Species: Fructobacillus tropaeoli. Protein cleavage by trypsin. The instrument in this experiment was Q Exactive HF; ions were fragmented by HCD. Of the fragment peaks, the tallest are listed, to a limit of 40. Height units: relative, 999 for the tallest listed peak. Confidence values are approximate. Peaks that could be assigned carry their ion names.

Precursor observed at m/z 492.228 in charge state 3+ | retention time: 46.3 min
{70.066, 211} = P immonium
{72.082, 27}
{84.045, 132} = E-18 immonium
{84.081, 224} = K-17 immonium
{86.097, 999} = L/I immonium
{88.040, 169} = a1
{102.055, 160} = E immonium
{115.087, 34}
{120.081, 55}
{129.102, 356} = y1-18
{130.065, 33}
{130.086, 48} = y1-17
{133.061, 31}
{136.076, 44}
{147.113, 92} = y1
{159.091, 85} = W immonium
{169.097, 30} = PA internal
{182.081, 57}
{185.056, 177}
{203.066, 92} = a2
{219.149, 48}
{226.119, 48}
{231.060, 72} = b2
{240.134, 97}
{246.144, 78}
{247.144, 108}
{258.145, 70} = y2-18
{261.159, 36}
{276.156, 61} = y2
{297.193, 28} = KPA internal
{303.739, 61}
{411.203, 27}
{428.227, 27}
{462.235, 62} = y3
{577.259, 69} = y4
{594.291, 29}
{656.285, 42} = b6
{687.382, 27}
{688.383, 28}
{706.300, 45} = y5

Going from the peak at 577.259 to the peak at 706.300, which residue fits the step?
Gap 129.041: glutamate (E), residue mass 129.043.

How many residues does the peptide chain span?
It contains 12 residues.

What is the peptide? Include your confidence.
DDEKPALEDWEK 0.99

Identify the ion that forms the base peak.
The peak at m/z 86.097 is assigned to L/I immonium, which represents the immonium ion of leucine or isoleucine.

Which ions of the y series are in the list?
y1, y2, y3, y4 and y5.